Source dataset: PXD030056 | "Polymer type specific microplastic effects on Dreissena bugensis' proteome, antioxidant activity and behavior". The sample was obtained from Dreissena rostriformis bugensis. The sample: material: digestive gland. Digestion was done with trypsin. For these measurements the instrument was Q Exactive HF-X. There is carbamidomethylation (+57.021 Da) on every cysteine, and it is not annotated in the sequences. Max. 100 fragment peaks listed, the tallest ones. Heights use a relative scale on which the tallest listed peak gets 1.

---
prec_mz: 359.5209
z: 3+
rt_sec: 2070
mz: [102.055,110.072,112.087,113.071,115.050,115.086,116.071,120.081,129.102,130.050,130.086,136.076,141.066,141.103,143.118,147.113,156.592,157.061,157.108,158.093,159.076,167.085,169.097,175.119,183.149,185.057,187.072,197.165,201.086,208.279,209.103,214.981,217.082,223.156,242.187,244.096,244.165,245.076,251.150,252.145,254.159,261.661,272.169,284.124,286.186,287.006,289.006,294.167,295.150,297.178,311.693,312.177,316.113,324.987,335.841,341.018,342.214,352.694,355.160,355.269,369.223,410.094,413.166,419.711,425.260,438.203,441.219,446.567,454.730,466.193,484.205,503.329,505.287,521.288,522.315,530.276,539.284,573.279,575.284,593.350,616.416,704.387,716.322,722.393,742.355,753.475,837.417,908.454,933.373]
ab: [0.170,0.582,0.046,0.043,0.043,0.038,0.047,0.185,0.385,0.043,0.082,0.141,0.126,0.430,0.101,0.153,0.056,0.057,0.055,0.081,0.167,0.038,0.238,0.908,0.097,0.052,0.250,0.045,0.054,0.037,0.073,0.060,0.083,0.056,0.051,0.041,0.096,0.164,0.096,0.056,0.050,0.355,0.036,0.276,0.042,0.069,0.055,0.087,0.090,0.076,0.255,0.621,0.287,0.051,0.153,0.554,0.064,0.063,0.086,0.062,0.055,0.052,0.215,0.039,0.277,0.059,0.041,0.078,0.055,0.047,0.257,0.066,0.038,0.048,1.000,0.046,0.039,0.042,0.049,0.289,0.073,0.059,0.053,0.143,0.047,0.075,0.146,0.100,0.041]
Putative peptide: APADEAPIHR
Estimated confidence: firm, 99%
Alternatives: n/a
Modifications: none
Molecular formula: C46H73N15O15
Monoisotopic mass: 1075.5411 Da
Precursor error: -0.2 ppm
Bonds covered: 9 of 9
Protein: Small ribosomal subunit protein uS10 (DPMN_063957, A0A9D4CCB7)
Measured neutral mass: 1075.541 Da
Stretches of unproven order: none
Marked peaks: immonium E 102.055, immonium H 110.072, immonium R-NH3 112.087, a2 141.103, y2^2 156.592, y1-H2O 157.108, y1-NH3 158.093, internal AD-CO 159.076, b2 169.097, y1 175.119, internal AD 187.072, internal EA 201.086, internal DE-CO 217.082, internal IH-CO 223.156, internal DE 245.076, internal IH 251.150, y4^2 261.661, internal PAD 284.124, y2-H2O 294.167, y2-NH3 295.150, y5^2 297.178, y2 312.177, internal ADE 316.113, y9^3 335.841, y6-H2O^2 352.694, b4 355.160, internal PADE 413.166, y3 425.260, y8^2 454.730, b5-H2O 466.193, b5 484.205, y4-NH3 505.287, y4 522.315, y5 593.350, y6-H2O 704.387, y6 722.393, y7 837.417, y8 908.454